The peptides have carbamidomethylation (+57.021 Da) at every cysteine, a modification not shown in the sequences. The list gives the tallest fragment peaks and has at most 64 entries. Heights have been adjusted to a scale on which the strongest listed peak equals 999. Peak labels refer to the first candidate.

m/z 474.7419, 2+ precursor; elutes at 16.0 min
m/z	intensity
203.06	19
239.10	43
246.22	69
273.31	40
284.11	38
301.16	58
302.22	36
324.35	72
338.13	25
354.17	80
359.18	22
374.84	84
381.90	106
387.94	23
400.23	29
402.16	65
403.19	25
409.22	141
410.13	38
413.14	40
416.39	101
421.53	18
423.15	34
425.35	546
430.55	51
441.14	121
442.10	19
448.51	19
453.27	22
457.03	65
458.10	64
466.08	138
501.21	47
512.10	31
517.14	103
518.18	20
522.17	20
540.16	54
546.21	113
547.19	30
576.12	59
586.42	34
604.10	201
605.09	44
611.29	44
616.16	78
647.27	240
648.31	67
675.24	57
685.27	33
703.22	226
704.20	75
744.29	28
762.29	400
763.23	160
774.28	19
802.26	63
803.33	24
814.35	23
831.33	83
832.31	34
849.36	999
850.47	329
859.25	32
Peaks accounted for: 246.22 y2+ | 284.11 b3-H2O+ | 381.90 y6++ | 409.22 y3+ | 410.13 y3+ M+1 | 425.35 y7++ | 522.17 b5-H2O+ | 540.16 b5+ | 546.21 y4+ | 547.19 y4+ M+1 | 647.27 y5+ | 648.31 y5+ M+1 | 675.24 a6+ | 685.27 b6-H2O+ | 703.22 b6+ | 704.20 b6+ M+1 | 744.29 y6-H2O+ | 762.29 y6+ | 763.23 y6+ M+1 | 802.26 b7+ | 803.33 b7+ M+1 | 831.33 y7-H2O+ | 849.36 y7+ | 850.47 y7+ M+1
Ranked matches:
1. VSDTHYVK | 0.99
Elemental formula: C42H65N11O14; Theoretical neutral mass: 947.4712 Da; Precursor error: -2.1 ppm; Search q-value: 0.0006; Residues whose order the peaks leave open: none

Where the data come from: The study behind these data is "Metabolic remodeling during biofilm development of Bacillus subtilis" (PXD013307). Species sampled: Bacillus subtilis subsp. subtilis NCIB 3610 = ATCC 6051 = DSM 10. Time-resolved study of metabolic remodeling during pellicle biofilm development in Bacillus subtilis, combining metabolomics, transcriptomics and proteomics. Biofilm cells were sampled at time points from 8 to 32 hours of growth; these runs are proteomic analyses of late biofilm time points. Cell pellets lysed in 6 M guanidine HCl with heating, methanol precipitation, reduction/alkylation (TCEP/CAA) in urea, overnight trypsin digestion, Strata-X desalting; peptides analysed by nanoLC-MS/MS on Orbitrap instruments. Sample conditions: strain: NCIB 3610; material: pellicle biofilm cells; time: 32 h. Proteolysis: trypsin. Peptides were fragmented with HCD. MS2 resolution: low (0.5 m/z tolerance).